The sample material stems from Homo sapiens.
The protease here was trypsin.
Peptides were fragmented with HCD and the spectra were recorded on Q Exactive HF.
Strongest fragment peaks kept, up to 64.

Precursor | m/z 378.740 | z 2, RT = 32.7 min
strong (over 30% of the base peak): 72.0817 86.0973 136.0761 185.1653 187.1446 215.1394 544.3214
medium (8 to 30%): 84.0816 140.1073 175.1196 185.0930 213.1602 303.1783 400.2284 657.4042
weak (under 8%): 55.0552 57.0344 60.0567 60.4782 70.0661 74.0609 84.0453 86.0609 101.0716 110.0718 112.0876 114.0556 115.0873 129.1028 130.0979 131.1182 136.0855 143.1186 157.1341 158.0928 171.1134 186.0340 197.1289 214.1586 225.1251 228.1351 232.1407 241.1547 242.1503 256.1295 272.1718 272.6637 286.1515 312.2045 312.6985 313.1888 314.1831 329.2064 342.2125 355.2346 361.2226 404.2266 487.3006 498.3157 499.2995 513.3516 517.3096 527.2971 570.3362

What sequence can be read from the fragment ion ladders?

For the precursor at m/z 378.740 in charge state 2+, the neutral mass is 755.465 Da.

The y ladder begins at 19.018 (water plus a proton) and is read from the C-terminus:
y1 175.1196: +156.1018 = R
y2 232.1407: +57.0211 = G
y3 303.1783: +71.0376 = A
y? 487.3006: +184.1223 = maybe A + L/I; order not shown
y? 544.3214: +57.0208 = G
y? 657.4042: +113.0828 = L/I
Delta mass, final y ion to intact peptide (MH+): 99.07 = V

Partial sequence: VLG(184.1223 Da)AGR. Read L as L or I.

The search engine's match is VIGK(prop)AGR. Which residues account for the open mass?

184.1223 = K(prop) (calculated 184.121)
The peptide's calculated mass is 755.465 Da.

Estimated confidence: good, 90%
Labelled peaks: 72.0817 (imm V); 86.0973 (imm L/I); 112.0876 (imm R-NH3); 143.1186 (int IG-CO); 158.0928 (y1-NH3); 171.1134 (int IG); 175.1196 (y1); 185.1653 (a2); 213.1602 (b2); 232.1407 (y2); 242.1503 (int GK(prop)); 272.6637 (y5 2+); 286.1515 (y3-NH3); 303.1783 (y3); 313.1888 (int GK(prop)A); 329.2064 (y6 2+); 355.2346 (int IGK(prop)); 487.3006 (y4); 527.2971 (y5-NH3); 544.3214 (y5); 657.4042 (y6)